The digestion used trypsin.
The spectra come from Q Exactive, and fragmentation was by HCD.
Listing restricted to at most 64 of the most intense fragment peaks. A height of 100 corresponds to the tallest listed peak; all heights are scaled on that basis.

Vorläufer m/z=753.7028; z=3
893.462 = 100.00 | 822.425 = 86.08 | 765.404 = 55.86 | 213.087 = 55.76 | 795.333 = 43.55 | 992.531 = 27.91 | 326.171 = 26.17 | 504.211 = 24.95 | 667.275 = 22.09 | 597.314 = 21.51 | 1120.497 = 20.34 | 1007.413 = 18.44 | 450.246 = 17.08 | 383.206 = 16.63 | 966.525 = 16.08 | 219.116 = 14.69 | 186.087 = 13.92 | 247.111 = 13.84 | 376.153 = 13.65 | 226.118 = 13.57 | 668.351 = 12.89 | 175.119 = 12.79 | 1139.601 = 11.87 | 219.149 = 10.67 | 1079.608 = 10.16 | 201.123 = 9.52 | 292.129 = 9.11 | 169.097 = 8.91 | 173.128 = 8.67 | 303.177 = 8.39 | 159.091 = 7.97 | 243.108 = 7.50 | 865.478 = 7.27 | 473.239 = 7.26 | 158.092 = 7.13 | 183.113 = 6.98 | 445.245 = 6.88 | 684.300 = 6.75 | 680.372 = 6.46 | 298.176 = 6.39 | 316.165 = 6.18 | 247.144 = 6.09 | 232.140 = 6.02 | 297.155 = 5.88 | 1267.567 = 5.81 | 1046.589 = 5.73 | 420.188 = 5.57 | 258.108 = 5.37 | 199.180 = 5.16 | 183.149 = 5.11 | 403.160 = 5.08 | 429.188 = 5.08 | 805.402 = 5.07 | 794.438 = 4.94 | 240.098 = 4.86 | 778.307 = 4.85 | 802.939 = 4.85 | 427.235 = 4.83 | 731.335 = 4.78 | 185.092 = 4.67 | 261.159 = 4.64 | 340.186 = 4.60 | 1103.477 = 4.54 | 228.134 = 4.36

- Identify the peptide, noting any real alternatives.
  M[+15.9949]VEQYQPDLFVAGPAFFAGR
How sure: 99%

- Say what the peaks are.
  y1-NH3 158.092; int(PA) 169.097; y1 175.119; b2-CH4SO 183.113; int(PD-CO) 185.092; int(PD) 213.087; a2 219.116; int(FV-CO) 219.149; int(QP) 226.118; int(VAG) 228.134; y2 232.140; int(EQ-H2O) 240.098; b2 247.111; int(FV) 247.144; int(EQ) 258.108; int(LF) 261.159; int(QY) 292.129; int(AGPA) 297.155; y3 303.177; int(PAF) 316.165; int(PDL) 326.171; b3 376.153; y7++ 383.206; int(QYQ) 420.188; y4 450.246; int(PDLF) 473.239; b4 504.211; y5 597.314; b5 667.275; y6 668.351; b6-CH4SO 731.335; y7 765.404; b6-NH3 778.307; b6 795.333; y8-NH3 805.402; y8 822.425; y9 893.462; y10 992.531; b8 1007.413; b9-NH3 1103.477; b9 1120.497; y11 1139.601; b10 1267.567

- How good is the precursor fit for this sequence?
  From the calculated m/z, 753.7016, an error of +1.6 ppm follows.

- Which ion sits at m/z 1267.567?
  That's b10 at m/z 1267.567, in other words the first 10 residues (MVEQYQPDLF), charge 1+.